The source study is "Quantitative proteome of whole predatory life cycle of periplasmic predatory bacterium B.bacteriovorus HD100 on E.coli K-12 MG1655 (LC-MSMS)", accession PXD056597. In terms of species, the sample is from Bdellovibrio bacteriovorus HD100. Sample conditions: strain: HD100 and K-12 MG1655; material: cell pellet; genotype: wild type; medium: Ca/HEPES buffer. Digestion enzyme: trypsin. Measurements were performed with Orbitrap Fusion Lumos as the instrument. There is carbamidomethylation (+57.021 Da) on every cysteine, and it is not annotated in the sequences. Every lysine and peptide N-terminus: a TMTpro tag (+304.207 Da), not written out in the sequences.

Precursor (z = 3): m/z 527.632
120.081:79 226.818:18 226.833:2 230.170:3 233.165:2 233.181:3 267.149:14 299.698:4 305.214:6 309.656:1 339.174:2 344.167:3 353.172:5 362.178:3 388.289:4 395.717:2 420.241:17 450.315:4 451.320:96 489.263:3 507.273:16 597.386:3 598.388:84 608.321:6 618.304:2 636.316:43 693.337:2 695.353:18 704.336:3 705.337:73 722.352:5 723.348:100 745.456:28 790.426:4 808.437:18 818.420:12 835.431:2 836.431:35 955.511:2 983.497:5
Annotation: 451.320 (y1 +K), 598.388 (y2 +F), 299.698 (y2++), 745.456 (y3 +F), 420.241 (b1 +D), 507.273 (b2 +S), 636.316 (b3 +E), 723.348 (b4 +S), 836.431 (b5 +I), 983.497 (b6 +F), 489.263 (b2-H2O), 618.304 (b3-H2O), 705.337 (b4-H2O), 818.420 (b5-H2O), 608.321 (a3), 695.353 (a4), 808.437 (a5), 955.511 (a6), 120.081 (imm(F)), 305.214 (whole tag)
Peptide matches:
1. DSESIFFK (prob. 99%)
Theoretical neutral mass: 1579.8743 Da
Explained intensity: 88%
Precursor neutral mass: 1579.874 Da